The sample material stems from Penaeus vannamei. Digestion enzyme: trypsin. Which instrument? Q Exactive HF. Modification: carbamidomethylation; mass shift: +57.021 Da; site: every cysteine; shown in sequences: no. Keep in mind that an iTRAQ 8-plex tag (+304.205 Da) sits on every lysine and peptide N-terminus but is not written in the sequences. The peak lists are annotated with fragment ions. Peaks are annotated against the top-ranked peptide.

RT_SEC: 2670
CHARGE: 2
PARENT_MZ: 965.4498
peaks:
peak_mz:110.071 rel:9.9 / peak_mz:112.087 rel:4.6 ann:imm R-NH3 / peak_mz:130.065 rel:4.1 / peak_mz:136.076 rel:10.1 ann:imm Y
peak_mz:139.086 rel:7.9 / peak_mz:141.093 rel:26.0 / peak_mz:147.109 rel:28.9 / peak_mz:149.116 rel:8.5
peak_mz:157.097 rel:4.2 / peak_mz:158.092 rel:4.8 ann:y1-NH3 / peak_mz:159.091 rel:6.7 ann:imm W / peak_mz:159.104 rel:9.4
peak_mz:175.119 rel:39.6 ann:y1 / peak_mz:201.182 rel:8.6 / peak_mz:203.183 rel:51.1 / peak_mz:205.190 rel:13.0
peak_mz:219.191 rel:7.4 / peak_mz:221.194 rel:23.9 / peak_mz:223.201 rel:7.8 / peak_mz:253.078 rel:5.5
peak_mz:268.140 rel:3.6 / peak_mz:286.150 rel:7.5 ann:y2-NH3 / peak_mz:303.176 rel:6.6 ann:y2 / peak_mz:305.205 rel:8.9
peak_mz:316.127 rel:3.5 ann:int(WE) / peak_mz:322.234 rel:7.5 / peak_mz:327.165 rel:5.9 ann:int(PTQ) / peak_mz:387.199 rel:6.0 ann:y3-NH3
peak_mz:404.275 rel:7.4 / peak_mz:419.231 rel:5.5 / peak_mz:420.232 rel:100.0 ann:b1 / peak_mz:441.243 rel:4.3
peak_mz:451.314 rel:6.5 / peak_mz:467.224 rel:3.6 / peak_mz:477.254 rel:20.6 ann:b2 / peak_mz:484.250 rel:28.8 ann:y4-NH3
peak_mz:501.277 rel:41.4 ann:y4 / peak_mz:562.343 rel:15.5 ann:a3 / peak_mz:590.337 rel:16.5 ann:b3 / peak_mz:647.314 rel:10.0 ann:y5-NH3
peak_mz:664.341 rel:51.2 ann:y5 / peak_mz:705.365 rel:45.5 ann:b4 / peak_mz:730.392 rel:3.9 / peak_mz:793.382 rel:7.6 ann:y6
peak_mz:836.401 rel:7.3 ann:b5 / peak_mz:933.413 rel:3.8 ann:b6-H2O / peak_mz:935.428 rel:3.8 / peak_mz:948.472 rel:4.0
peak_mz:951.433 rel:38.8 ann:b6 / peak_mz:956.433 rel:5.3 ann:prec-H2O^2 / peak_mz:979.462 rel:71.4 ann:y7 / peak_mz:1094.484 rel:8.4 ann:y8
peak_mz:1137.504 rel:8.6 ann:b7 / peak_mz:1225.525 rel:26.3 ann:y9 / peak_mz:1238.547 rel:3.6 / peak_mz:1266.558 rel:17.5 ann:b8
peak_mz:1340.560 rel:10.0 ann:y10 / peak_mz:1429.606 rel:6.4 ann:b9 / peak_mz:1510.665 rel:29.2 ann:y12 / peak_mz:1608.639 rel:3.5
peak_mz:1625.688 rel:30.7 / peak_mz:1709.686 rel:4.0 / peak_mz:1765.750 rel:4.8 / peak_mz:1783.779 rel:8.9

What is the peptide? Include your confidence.
DGLDMDWEYPTQR
Estimated confidence: 99%